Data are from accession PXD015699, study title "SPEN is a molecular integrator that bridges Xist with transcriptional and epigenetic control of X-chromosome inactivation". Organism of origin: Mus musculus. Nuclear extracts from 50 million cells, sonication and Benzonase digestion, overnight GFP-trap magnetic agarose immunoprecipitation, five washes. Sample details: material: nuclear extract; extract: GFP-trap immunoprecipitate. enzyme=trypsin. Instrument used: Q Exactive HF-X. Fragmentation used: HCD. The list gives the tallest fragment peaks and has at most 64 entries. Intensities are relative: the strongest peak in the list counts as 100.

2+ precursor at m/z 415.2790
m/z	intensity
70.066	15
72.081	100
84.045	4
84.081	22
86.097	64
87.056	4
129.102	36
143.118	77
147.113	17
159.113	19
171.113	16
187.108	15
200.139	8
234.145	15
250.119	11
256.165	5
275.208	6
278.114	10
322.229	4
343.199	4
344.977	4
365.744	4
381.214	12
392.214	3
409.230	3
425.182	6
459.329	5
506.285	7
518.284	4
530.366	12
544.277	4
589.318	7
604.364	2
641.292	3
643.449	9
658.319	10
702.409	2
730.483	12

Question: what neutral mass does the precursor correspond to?
828.543 Da = 2 × (m/z − 1.00728).

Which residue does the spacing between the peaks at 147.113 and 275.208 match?
The gap amounts to 128.095; the matching residue is lysine (K) at residue mass 128.095.

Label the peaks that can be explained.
{"y1 +K": 147.113, "y2 +K": 275.208, "y4 +AL": 459.329, "y7 +ALS": 730.483, "y7^2": 365.744, "b2 +VA": 171.113, "y1-H2O": 129.102, "a2": 143.118, "internal ALSA": 343.199, "imm(V)": 72.081, "imm(K-NH3)": 84.081, "imm(L/I)": 86.097}

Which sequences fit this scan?
VALSALKK
Confidence: 95%